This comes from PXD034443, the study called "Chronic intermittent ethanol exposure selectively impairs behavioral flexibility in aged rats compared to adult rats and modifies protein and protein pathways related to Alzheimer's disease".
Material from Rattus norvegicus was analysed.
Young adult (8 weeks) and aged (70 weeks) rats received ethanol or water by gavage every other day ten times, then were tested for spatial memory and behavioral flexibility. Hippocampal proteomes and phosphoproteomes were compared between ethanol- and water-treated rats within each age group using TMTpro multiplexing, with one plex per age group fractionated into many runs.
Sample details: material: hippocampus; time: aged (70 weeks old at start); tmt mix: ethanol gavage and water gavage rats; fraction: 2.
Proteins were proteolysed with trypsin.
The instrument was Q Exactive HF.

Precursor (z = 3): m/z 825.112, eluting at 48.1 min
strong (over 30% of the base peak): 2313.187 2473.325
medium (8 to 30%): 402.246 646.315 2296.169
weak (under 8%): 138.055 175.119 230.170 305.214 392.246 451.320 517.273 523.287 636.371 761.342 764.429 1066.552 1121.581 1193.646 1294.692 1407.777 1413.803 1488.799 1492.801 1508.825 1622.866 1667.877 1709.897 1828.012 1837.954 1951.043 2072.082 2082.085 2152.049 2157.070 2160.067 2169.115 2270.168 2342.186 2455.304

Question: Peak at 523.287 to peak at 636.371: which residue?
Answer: The match is leucine or isoleucine (L/I): gap 113.084, residue mass 113.084.

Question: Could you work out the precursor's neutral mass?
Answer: It is 2472.314 Da, since (m/z − 1.00728) × 3 gives that value.

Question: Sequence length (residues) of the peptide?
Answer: 16 residues in total.

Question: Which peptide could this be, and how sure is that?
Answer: [+304.2071]-SMIQSNTLTK[+304.2071]DEDVQR [0.99]

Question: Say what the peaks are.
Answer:
| m/z | ion |
|---|---|
| 175.12 | y1 +R |
| 402.25 | y3 +VQ |
| 517.27 | y4 +D |
| 646.32 | y5 +E |
| 761.34 | y6 +D |
| 1193.65 | y7 +K[+304.2071] |
| 1294.69 | y8 +T |
| 1407.78 | y9 +L |
| 1508.83 | y10 +T |
| 1622.87 | y11 +N |
| 1709.90 | y12 +S |
| 1837.95 | y13 +Q |
| 1951.04 | y14 +I |
| 2082.09 | y15 +M |
| 392.25 | b1 +[+304.2071]-S |
| 523.29 | b2 +M |
| 636.37 | b3 +I |
| 764.43 | b4 +Q |
| 1066.55 | b7 +SNT |
| 1828.01 | b11 |
| 2072.08 | b13 +ED |
| 2473.33 | prec |
| 305.21 | intact tag |